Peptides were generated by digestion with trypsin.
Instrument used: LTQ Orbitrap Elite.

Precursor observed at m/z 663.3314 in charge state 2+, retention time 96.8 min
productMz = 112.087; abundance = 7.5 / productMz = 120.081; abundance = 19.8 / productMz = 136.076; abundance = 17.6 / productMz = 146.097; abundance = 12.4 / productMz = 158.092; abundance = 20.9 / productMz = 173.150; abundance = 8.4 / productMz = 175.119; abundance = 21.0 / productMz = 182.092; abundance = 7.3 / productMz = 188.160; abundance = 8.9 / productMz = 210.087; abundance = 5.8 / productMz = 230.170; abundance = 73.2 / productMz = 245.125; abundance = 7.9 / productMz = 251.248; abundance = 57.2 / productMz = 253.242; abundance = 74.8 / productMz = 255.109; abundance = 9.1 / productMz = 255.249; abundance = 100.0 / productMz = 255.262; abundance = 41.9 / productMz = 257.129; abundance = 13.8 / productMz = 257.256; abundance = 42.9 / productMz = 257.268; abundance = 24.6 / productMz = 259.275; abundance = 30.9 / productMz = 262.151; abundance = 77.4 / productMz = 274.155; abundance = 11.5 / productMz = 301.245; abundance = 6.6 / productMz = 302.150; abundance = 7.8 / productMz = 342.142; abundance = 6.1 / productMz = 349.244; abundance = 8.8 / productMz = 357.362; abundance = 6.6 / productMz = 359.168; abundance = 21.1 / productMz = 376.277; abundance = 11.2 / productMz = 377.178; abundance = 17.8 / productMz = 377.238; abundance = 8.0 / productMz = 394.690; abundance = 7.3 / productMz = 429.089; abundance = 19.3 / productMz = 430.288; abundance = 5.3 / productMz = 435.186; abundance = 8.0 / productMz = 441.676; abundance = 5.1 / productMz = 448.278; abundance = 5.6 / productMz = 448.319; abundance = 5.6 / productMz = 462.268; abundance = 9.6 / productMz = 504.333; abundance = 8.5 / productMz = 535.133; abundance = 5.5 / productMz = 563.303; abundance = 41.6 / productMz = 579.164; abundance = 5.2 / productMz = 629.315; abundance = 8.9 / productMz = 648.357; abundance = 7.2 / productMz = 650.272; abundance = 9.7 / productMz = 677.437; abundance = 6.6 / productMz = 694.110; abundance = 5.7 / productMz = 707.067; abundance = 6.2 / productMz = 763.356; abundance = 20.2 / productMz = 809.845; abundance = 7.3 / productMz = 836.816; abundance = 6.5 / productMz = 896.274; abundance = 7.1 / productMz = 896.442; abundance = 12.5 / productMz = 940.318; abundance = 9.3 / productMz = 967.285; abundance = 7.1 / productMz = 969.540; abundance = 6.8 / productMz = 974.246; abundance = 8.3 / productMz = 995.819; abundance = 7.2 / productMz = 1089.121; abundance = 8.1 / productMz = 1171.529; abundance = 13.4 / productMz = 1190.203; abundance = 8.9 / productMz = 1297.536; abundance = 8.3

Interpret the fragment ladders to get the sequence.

Taking the precursor at m/z 663.3314 with its charge of 2+, we get a neutral mass of 1324.648 Da.

y ladder, starting at 19.018 for water plus a proton, read from the C-terminus:
y1 175.119: +156.101 = R
y2 262.151: +87.032 = S
y3 377.178: +115.027 = D
y? 650.272: +273.094 = possibly S + W (order not shown)
y? 763.356: +113.084 = L/I
Spacing between the final y ion and MH+: 562.30 = possibly F + W, after taking off the terminal +229.16 (order not shown)

The b series goes from the N-terminus, and its starting value is a proton (1.007):
b1 377.238: +376.231 = F with the terminal +229.16
b2 448.278: +71.040 = A
b3 563.303: +115.025 = D

Sequence with mass gaps: [TMT6plex]-FADL[273.094]DSR. Any L could be I.

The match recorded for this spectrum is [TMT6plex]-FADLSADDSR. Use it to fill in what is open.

The gap of 273.094 is SAD, calculated 273.096.
Its calculated mass is 1324.646 Da, and the precursor gives 1324.648.

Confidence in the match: 99%
Interpreted peaks: 175.12 = y1 +R; 262.15 = y2 +S; 377.18 = y3 +D; 650.27 = y6 +SAD; 763.36 = y7 +L; 377.24 = b1 +[TMT6plex]-F; 448.28 = b2 +A; 563.30 = b3 +D; 158.09 = y1-NH3; 245.13 = y2-NH3; 359.17 = y3-H2O; 349.24 = a1; 112.09 = imm(R-NH3); 120.08 = imm(F); 230.17 = intact tag